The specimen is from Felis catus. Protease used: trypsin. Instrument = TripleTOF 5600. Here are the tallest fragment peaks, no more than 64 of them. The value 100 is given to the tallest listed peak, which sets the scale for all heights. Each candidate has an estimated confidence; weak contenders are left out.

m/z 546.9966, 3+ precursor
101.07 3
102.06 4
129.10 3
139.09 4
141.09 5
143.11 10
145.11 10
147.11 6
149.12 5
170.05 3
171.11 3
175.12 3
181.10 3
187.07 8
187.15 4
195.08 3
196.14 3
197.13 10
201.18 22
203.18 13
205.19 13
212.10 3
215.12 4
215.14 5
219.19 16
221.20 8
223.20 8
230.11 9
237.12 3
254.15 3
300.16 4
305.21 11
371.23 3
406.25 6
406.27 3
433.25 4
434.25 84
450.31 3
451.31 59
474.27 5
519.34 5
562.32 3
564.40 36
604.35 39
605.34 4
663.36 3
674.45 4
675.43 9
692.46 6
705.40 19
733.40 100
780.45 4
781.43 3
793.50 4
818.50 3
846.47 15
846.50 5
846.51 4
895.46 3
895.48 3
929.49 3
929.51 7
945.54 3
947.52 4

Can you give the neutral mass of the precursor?
M = (m/z − 1.00728) × 3 = 1637.968 Da.

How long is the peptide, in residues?
A total of 9 residues.

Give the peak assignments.
y1+ +K(itraq8)	451.31
y2+ +L	564.40
y3+ +Q	692.46
y4+ +T	793.50
b1+ +(itraq8)-E	434.25
b3+ +IG	604.35
b4+ +E	733.40
b5+ +L	846.47
b6+ +T	947.52
y3-H2O+	674.45
y3-NH3+	675.43
b6-H2O+	929.51
a1+	406.25
a2+	519.34
a4+	705.40
IG internal	171.11
GE internal	187.07
TQ internal	230.11
whole tag	305.21

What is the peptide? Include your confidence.
1. (itraq8)-EIGELTQLK(itraq8) - 0.99

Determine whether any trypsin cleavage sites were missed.
None were missed.